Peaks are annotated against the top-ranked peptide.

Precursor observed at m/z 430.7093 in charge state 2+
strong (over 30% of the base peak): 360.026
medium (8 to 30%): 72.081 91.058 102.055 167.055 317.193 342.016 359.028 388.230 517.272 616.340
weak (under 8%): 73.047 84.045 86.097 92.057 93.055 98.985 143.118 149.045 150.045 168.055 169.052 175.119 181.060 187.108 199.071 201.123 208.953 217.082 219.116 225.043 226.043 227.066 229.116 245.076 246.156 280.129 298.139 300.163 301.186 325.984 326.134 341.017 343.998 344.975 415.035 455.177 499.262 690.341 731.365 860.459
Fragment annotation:
72.081  imm V
84.045  imm E-H2O
102.055  a1
175.119  y1
217.082  a2
227.066  b2-H2O
245.076  b2
246.156  y2
300.163  y3-NH3
317.193  y3
326.134  b3-H2O
388.230  y4
455.177  b4-H2O
499.262  y5-H2O
517.272  y5
616.340  y6
731.365  y7
ID: EDVEAAAR (0.99)
Modified residues: none; Formula: C34H57N11O15; Theoretical neutral mass: 859.4036 Da; Explained intensity: 36%; From protein: Leucine--tRNA ligase (leuS, Q9HX33); Taxon: Pseudomonas aeruginosa; Neutral mass: 859.404 Da

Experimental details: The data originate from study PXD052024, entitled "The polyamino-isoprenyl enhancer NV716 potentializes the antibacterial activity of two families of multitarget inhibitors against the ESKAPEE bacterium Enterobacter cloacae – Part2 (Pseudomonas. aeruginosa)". Source organism: Pseudomonas aeruginosa BWHPSA046. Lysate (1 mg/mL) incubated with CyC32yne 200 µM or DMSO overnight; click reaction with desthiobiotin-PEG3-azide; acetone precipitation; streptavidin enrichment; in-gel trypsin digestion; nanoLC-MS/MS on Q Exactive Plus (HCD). Conditions of this sample: strain: PAO1; material: total cell lysate; extract: streptavidin enrichment of desthiobiotin-clicked proteins. The proteins had been digested by trypsin. Source instrument: Q Exactive Plus. The software merged each recognised isotope cluster into one peak at charge 1.